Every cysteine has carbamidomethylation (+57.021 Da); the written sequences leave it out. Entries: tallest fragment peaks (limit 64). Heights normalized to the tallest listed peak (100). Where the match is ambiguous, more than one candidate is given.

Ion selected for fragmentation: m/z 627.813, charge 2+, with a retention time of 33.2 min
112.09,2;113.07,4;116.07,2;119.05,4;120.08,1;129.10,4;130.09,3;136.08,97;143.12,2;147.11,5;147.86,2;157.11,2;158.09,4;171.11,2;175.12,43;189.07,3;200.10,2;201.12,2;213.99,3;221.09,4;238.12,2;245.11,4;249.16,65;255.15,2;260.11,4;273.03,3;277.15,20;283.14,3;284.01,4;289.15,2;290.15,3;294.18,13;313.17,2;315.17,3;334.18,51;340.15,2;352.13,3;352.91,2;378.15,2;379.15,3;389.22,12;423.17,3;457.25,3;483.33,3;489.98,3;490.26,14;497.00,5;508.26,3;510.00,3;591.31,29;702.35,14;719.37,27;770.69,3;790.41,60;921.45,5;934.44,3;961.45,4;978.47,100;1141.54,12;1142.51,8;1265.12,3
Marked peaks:
- 175.12: y1
- 290.15: y2
- 389.22: y3
- 490.26: y4
- 591.31: y5
- 719.37: y6
- 790.41: y7
- 921.45: y8
- 978.47: y9
- 1141.54: y10
- 277.15: b2
- 334.18: b3
- 157.11: y1-H2O
- 158.09: y1-NH3
- 702.35: y6-NH3
- 961.45: y9-NH3
- 249.16: a2
- 189.07: int. GM
- 200.10: int. AQ
- 201.12: int. TV
- 221.09: int. YG
- 260.11: int. GMA
- 352.13: int. YGM
- 423.17: int. YGMA
- 112.09: immonium R-NH3
- 136.08: immonium Y
Potential peptides:
1) IYGMAQTTVDR	99%
Modified residues: none; Intensity explained: 83%; Bond coverage: 10 of 10; From protein: Sphingosine-1-phosphate lyase 1 (SGPL1, O95470); Taxon: Homo sapiens; Measured neutral mass: 1253.611 Da; Residues whose order the peaks leave open: none

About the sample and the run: This sample is of Homo sapiens origin. Fragmentation used: HCD.